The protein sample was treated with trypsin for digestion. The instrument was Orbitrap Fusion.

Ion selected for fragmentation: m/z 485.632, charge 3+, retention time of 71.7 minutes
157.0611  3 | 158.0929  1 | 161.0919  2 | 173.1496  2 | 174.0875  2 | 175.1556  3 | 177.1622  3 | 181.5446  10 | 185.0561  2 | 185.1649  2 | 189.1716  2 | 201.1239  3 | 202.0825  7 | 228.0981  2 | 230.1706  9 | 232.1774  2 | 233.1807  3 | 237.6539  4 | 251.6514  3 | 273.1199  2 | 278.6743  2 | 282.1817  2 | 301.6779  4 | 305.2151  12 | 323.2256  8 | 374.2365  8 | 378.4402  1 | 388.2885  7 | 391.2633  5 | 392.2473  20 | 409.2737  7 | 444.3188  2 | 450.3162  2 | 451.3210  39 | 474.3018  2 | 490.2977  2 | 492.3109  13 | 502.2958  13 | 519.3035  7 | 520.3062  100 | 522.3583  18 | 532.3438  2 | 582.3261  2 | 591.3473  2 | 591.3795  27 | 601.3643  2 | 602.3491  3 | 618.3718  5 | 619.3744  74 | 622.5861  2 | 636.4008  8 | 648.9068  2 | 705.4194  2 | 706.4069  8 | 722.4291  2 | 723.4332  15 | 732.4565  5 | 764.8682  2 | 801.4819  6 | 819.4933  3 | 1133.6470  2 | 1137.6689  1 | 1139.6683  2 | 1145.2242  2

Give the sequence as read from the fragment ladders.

Precursor m/z 485.632 at 3+ works out to 1453.874 Da neutral mass.

Take water plus a proton (19.018) as the start and read the y series from the C-terminus:
y1 451.3210: +432.3032 = K(+304.21)
y2 522.3583: +71.0373 = A
y3 636.4008: +114.0425 = N
y4 723.4332: +87.0324 = S
Interval from the last y ion to the full peptide (MH+): 731.45 = a gap (residues unknown)

For the b series, read from the N-terminus and start from a proton (1.007):
b1 392.2473: +391.2400 = S with the terminal +304.21
b2 520.3062: +128.0589 = Q
b3 619.3744: +99.0682 = V
b4 732.4565: +113.0821 = L/I
b5 819.4933: +87.0368 = S
Subtract the last b ion from the whole peptide (MH+, less water): 617.38 = a gap (residues unknown)

Answer: the peptide is [TMTpro]-SQVISNAK[TMTpro], with calculated mass 1453.875 Da. The masses do not tell L from I, so that choice is not read from the ladders.

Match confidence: confident
What each peak is: 174.09 int(SN-28), 201.12 int(IS), 202.08 int(SN), 273.12 int(SNA), 305.22 cleaved tag, 392.25 b1, 451.32 y1, 492.31 a2, 502.30 b2-18, 520.31 b2, 522.36 y2, 591.38 a3, 601.36 b3-18, 602.35 b3-17, 619.37 b3, 636.40 y3, 705.42 y4-18, 706.41 y4-17, 723.43 y4, 732.46 b4, 801.48 b5-18, 819.49 b5